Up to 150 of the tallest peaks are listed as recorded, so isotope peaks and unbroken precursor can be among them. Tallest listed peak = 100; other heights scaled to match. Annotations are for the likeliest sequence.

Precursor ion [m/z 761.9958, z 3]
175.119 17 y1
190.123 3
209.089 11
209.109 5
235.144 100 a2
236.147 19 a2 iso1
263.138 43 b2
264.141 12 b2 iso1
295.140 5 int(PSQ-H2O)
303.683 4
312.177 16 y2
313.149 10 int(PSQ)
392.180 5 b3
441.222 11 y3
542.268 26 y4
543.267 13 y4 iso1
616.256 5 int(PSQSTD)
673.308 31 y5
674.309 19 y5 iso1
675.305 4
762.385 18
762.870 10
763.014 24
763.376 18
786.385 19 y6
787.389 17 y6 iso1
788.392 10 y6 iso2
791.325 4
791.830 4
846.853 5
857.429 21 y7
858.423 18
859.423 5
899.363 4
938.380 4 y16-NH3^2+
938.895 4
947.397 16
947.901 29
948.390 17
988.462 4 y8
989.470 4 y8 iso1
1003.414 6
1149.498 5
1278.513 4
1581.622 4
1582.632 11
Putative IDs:
#1 YVEPSQSTDEC(+57.02)MALMTEHR (confident, 99%)
Calculated mass: 2282.9606 Da; Error: +2.2 ppm; Explained intensity: 64%; Backbone bonds with an ion: 10 of 18; Precursor neutral mass: 2282.966 Da

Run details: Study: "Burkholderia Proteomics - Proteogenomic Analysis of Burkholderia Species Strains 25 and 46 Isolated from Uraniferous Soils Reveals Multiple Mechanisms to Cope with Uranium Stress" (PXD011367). The analysed material came from Burkholderia sp. H5.7(2011). Cell pellets lysed in SDS buffer with freeze-thaw and bead beating; SDS-PAGE lanes cut into four sections, in-gel trypsin digestion; nanoLC C18 60 min gradient, Q Exactive HF data-dependent MS/MS; three technical replicates. Protein cleavage by trypsin.